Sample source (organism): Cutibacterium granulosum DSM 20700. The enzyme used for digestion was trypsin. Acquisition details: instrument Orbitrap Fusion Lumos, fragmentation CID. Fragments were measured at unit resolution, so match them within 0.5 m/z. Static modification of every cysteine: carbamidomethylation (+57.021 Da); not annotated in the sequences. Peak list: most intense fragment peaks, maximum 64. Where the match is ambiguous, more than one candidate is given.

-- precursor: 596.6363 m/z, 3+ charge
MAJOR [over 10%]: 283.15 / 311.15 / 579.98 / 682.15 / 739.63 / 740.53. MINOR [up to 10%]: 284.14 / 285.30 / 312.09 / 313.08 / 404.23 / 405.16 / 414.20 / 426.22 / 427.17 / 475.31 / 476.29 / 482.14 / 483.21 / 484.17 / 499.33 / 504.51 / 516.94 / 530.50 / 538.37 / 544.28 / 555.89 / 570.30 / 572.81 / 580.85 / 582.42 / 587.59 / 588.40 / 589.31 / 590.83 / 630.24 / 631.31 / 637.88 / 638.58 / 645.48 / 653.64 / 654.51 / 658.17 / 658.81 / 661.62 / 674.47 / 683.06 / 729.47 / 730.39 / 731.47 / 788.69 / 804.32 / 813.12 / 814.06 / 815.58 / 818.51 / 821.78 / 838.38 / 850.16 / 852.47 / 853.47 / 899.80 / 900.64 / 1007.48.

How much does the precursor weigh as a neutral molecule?
1786.887 Da, which is the difference m/z − 1.00728 multiplied by 3.

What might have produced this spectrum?
YFDGFVTMATRPQVR, almost certain

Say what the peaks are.
739.63 y(13)++; 283.15 a(2)+; 311.15 b(2)+; 682.15 y(12)++; 579.98 y(10)++; 426.22 b(3)+; 813.12 y(14)++; 630.24 b(5)+; 653.64 y(11)++; 530.50 y(9)++; 483.21 b(4)+; 590.83 parent-H2O+++; 631.31 b(5)+ isotope; 484.17 b(4)+ isotope; 427.17 b(3)+ isotope